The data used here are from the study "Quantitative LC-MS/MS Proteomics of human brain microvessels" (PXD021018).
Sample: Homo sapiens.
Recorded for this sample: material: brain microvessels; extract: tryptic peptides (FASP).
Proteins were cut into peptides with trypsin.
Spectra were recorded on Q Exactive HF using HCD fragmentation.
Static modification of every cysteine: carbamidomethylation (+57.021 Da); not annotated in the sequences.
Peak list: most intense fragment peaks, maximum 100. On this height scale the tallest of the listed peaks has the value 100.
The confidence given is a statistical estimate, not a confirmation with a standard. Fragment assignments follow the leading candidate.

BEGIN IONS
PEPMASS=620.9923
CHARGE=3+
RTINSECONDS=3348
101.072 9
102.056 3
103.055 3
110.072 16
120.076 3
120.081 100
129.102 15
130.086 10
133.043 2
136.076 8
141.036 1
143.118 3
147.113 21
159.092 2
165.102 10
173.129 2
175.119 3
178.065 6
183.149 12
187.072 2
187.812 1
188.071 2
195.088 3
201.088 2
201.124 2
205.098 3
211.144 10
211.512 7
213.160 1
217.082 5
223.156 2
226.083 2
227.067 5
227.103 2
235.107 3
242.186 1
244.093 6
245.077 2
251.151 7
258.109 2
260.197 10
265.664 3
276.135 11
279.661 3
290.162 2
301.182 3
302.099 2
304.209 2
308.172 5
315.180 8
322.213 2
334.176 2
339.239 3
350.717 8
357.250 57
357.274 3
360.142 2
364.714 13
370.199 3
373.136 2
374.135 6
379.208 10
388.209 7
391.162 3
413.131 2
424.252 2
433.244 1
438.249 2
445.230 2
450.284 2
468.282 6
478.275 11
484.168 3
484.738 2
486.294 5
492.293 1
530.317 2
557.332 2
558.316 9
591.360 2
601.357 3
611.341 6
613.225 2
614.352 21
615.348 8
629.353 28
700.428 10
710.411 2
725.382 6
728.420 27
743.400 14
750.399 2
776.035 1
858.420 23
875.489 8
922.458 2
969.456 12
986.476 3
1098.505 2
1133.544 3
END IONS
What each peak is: 147.11: y1 +K, 260.20: y2 +L, 357.25: y3 +P, 486.29: y4 +E, 557.33: y5 +A, 614.35: y6 +G, 743.40: y7 +E, 858.42: y8 +D, 986.48: y9 +Q, 1133.54: y10 +F, 251.15: b2 +LH, 388.21: b3 +H, 445.23: b4 +G, 558.32: b5 +L, 279.66: b5++, 629.35: b6 +A, 315.18: b6++, 728.42: b7 +V, 364.71: b7++, 875.49: b8 +F, 438.25: b8++, 129.10: y1-H2O, 130.09: y1-NH3, 242.19: y2-H2O, 339.24: y3-H2O, 468.28: y4-H2O, 725.38: y7-H2O, 969.46: y9-NH3, 484.74: y9-H2O++, 370.20: b3-H2O, 611.34: b6-H2O, 710.41: b7-H2O, 223.16: a2, 530.32: a5, 601.36: a6, 700.43: a7, 183.15: PL-CO internal, 187.07: EG internal, 195.09: HG internal, 201.09: AE internal, 211.14: PL internal, 217.08: DE-CO internal, 227.07: DE-H2O internal, 227.10: EP internal, 244.09: QD internal, 245.08: DE internal, 258.11: EGA internal, 276.14: FQ internal, 302.10: DEG internal, 308.17: HGL internal, 373.14: QDE internal, 379.21: HGLA internal, 391.16: FQD internal, 101.07: imm(Q), 102.06: imm(E), 110.07: imm(H), 120.08: imm(F)
Best match: LHHGLAVFQDEGAEPLK - confident
Mods: none; Calculated mass: 1859.9530 Da; Precursor mass error: +1.1 ppm; Backbone bonds with an ion: 15 of 16; Neutral mass: 1859.955 Da; Stretches of unproven order: L1-H2